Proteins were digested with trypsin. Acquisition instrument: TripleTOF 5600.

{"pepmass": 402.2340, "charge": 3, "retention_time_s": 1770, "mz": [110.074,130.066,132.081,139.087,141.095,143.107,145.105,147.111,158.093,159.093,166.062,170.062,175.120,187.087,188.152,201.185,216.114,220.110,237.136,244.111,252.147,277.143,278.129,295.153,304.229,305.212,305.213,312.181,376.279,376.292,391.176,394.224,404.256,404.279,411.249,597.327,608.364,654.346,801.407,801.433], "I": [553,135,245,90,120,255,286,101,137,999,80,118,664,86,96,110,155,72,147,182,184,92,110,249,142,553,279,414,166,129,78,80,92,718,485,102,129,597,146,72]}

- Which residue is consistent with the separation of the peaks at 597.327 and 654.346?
  The peaks are 57.019 apart, matching glycine (G) with residue mass 57.021.

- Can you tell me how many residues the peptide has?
  Number of residues: 7.

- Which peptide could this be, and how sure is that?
  * [iTRAQ8plex]-VFGWVHR (prob. 0.99)

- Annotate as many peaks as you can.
  110.074 H immonium, 158.093 y(1)-NH3, 159.093 W immonium, 175.120 y(1), 237.136 internal VH, 295.153 y(2)-NH3, 305.213 tag ion, 312.181 y(2), 376.292 a(1), 391.176 internal FGW, 394.224 y(3)-NH3, 404.279 b(1), 411.249 y(3), 597.327 y(4), 608.364 b(3), 654.346 y(5), 801.407 y(6)

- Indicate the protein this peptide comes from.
  Asparagine--tRNA ligase, cytoplasmic (NARS1, A0ABI7YM19), residues 168 to 174.